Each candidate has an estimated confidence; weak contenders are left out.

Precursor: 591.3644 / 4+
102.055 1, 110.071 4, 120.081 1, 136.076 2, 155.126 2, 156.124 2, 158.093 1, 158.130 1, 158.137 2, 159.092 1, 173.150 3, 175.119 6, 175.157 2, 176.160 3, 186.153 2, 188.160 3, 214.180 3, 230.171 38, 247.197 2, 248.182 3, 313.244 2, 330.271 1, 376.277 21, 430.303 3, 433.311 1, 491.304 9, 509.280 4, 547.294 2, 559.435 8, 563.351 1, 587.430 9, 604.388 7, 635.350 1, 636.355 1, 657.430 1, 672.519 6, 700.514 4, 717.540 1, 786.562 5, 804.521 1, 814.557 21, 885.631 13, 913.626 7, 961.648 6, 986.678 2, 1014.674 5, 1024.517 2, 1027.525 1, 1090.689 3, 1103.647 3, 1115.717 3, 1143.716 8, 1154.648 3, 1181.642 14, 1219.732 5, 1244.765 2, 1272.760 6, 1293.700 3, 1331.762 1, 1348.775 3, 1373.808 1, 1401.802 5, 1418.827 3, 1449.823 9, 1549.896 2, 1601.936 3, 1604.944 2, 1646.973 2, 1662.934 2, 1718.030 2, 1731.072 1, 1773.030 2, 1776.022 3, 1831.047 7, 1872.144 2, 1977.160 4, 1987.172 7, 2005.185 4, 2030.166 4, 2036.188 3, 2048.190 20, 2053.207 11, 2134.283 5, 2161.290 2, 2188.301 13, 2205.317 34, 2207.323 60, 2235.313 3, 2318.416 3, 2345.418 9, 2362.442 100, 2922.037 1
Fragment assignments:
y1: 376.277
y2: 491.304
y3: 604.388
y4: 961.648
y5: 1090.689
y6: 1219.732
y7: 1348.775
y8: 1449.823
y10: 1662.934
y11: 1776.022
b1: 587.430
b2: 700.514
b3: 814.557
b4: 913.626
b5: 1014.674
b6: 1143.716
b7: 1272.760
b8: 1401.802
b10: 1872.144
b11: 1987.172
b6-H2O 2+: 563.351
a1: 559.435
a2: 672.519
a3: 786.562
a4: 885.631
a5: 986.678
a6: 1115.717
a7: 1244.765
a8: 1373.808
parent: 2362.442
immonium E: 102.055
cleaved tag: 230.171
First choice: [+229.1629]-K[+229.1629]LNVTEQ[+0.9840]EK[+229.1629]IDK[+229.1629]
Conf.: firm
Monoisotopic mass: 2361.4291 Da
Bonds covered: 11 of 11
Measured neutral mass: 2361.428 Da
Order not fixed by the main ion series: none

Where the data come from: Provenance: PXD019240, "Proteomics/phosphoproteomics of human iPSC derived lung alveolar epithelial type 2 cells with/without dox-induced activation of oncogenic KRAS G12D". This one is from Homo sapiens. Sample details: strain: iPSC line with NKX2-1 GFP and SFTPC tdTomato reporters; material: iPSC-derived alveolar epithelial type 2 cells; genotype: doxycycline-inducible KRAS G12D in AAVS1; extract: whole proteome; tmt mix: doxycycline vs vehicle. Enzymatic digestion was performed using trypsin. Instrument used: Q Exactive HF-X. Fragments with a clear isotope pattern were recalculated as singly charged ions.